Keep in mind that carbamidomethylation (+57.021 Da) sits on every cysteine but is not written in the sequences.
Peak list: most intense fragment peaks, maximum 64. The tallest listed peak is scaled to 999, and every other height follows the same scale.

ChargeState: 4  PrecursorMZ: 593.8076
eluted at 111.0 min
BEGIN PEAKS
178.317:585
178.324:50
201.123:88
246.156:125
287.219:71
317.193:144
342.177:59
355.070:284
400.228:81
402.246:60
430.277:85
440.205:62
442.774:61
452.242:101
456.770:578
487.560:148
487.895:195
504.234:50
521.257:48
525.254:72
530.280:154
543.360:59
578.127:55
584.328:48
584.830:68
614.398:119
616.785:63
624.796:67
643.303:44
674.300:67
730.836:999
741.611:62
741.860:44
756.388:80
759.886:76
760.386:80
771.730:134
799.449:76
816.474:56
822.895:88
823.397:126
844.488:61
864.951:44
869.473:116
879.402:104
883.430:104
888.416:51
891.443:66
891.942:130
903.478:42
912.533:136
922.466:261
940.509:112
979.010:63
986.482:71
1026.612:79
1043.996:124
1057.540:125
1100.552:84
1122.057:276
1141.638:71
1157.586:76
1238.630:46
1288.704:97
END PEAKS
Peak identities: 287.219 = c2 | 400.228 = b7^2 | 402.246 = c3 | 456.770 = b8^2 | 487.560 = y13^3 | 487.895 = y13^3 isotope | 525.254 = y14^3 | 530.280 = z5 | 614.398 = c5 | 616.785 = z11^2 | 624.796 = y11^2 | 674.300 = z12^2 | 730.836 = y13^2 | 759.886 = c13^2 | 760.386 = c13^2 isotope | 799.449 = b7 | 816.474 = c7 | 822.895 = y15^2 | 823.397 = y15^2 isotope | 864.951 = c15^2 | 888.416 = y16^2 | 912.533 = b8 | 922.466 = c16^2 | 986.482 = y9 | 1026.612 = c9 | 1043.996 = z19^2 | 1057.540 = c19^2 | 1122.057 = c20^2 | 1141.638 = c10 | 1288.704 = c11
Proposed peptide: LRDLVMALPDFDDIPDRGGEK - high, 90%
Theoretical neutral mass: 2371.1842 Da | Share of listed intensity explained: 57% | Bonds covered: 15 of 20 | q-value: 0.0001 | Neutral mass: 2371.201 Da

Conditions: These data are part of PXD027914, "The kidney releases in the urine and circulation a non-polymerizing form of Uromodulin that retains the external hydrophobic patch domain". Conditions of this sample: organism: Homo sapiens; method: Orbitrap Fusion Lumos, trypsin digest, EThcD. Protease: trypsin. Method used for fragmentation: EThcD.